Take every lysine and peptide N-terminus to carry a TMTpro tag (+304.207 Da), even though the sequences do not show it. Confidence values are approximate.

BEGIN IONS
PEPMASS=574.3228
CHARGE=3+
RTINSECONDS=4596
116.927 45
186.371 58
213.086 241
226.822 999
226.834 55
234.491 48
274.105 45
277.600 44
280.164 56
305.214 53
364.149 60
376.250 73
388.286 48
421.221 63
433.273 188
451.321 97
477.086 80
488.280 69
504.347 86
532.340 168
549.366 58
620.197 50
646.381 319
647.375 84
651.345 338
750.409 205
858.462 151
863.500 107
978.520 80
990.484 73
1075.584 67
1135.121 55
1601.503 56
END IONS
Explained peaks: {"488.280": "y4", "651.345": "y5 +Y", "750.409": "y6 +V", "863.500": "y7 +L", "978.520": "y8 +D", "1075.584": "y9 +P", "376.250": "b1 +A", "433.273": "b2 +G", "532.340": "b3 +V", "646.381": "b4 +N", "858.462": "b6 +PD", "504.347": "a3", "213.086": "internal PD", "364.149": "internal YQ[Deamidated]A", "305.214": "whole tag"}
Peptide call: AGVNPDLVYQ[Deamidated]AIR (95%)
Chemical formula: C71[13C]7H126N18[15N]2O23
Calculated monoisotopic mass: 1719.9480 Da
Bond coverage: 9 of 12
Measured neutral mass: 1719.947 Da

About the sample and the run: For digestion, trypsin was used. Acquisition instrument: Orbitrap Fusion Lumos.